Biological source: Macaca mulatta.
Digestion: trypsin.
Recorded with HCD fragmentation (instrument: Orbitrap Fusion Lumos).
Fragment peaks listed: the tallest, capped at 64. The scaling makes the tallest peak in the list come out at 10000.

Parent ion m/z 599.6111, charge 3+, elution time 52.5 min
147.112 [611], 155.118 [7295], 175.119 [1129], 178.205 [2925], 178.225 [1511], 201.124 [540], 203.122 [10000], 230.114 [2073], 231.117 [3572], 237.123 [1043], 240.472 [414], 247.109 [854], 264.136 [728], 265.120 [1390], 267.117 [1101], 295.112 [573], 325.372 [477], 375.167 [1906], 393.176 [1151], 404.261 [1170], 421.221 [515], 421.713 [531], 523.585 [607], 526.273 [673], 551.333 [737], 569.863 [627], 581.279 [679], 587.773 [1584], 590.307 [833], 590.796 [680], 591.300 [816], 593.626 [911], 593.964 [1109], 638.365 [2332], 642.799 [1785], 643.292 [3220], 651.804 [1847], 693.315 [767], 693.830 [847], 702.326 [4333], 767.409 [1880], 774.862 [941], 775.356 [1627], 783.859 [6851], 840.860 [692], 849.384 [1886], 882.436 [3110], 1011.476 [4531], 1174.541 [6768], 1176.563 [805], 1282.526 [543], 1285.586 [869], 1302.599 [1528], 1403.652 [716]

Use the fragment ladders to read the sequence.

The precursor's neutral mass is 1795.811 Da, given m/z 599.6111 and charge 3+.

The y series is read from the C-terminus and starts from water plus a proton (19.018):
y1 175.119: +156.101 = R
y3 404.261: +229.142 = perhaps K + T (order unknown)
y4 551.333: +147.072 = F
y5 638.365: +87.032 = S
y6 767.409: +129.044 = E
y7 882.436: +115.027 = D
y8 1011.476: +129.040 = E
y9 1174.541: +163.065 = Y
y10 1302.599: +128.058 = Q
y11 1403.652: +101.053 = T
Last y ion to MH+: 393.17 = a gap (residues unknown)

So far the sequence reads [gap 393.17]TQYEDESF[gap 229.142]R, with masses in place of the unread parts.

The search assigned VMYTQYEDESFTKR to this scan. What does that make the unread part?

VMY accounts for the 393.17 gap (calc. 393.172).
TK accounts for the 229.142 gap (calc. 229.143).
Peptide mass: 1795.809 Da (calculated).

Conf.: 99%
Identified fragments: 175.119 = y(1), 203.122 = a(2), 230.114 = int TQ, 231.117 = b(2), 237.123 = int YT-CO, 247.109 = int YT-H2O, 265.120 = int YT, 267.117 = int MY-CO, 295.112 = int MY, 375.167 = int YTQ-H2O, 393.176 = int YTQ, 404.261 = y(3), 551.333 = y(4), 587.773 = y(9)^2+, 638.365 = y(5), 642.799 = y(10)-H2O^2+, 643.292 = y(10)-NH3^2+, 651.804 = y(10)^2+, 693.315 = y(11)-H2O^2+, 702.326 = y(11)^2+, 767.409 = y(6), 774.862 = y(12)-H2O^2+, 783.859 = y(12)^2+, 840.860 = y(13)-NH3^2+, 849.384 = y(13)^2+, 882.436 = y(7), 1011.476 = y(8), 1174.541 = y(9), 1285.586 = y(10)-NH3, 1302.599 = y(10), 1403.652 = y(11)